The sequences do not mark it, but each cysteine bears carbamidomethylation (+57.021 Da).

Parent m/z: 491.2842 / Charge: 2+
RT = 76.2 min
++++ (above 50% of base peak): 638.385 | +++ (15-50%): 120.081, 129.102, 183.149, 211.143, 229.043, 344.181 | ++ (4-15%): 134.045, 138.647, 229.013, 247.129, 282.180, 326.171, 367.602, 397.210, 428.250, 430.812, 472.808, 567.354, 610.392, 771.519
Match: KIDPLAPLD 0.99
Formula: C45H76N10O14 | Precursor error: -0.4 ppm | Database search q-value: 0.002 | From protein: Alcohol dehydrogenase class-3 (ADH5, P11766) | Protein positions: 159-167 | Measured neutral mass: 980.554 Da | Residues the ladder does not order: K1-L5
Peaks accounted for:
134.045,y1
247.129,y2
344.181,y3
567.354,b5
638.385,b6
326.171,y3-H2O
397.210,y4-H2O
610.392,a6
183.149,internal PL-CO
211.143,internal PL
282.180,internal PLA

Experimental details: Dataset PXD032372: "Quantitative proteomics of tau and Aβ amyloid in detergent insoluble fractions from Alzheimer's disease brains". Organism(s): Homo sapiens. Sample conditions: material: frontal cortex; clinical group: Alzheimer's disease. The digesting enzyme was Lys-N. Acquisition: HCD on Orbitrap Eclipse.